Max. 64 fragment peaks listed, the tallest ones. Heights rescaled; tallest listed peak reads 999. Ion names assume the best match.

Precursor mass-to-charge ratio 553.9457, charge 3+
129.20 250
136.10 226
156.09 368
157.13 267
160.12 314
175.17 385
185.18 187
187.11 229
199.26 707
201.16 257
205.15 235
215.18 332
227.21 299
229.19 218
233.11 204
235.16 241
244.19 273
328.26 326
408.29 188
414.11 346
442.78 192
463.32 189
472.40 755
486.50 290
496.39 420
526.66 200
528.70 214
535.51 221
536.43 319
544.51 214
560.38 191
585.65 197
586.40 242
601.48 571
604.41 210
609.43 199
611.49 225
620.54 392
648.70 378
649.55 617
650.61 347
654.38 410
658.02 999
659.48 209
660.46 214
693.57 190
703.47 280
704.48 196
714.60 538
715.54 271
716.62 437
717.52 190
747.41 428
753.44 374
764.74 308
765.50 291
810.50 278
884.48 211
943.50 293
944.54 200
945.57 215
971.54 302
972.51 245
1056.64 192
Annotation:
175.17,y(1)
660.46,y(6)
747.41,y(7)
884.48,y(8)
442.78,y(8)++
971.54,y(9)
486.50,y(9)++
601.48,y(11)++
658.02,y(12)++
714.60,y(13)++
764.74,y(14)++
233.11,b(2)
229.19,y(2)-NH3
328.26,b(3)-H2O
205.15,a(2)
Candidate: MTLLMVSHSVEDAAR
Match probability: 0.99
Could also be: none found
Explained intensity: 28% | Bond coverage: 9 of 14 | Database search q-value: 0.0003

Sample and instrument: For digestion, trypsin was used. Tandem mass spectra were obtained on Orbitrap Fusion by means of HCD fragmentation. Fragment masses are of low resolution, good to about 0.5 m/z.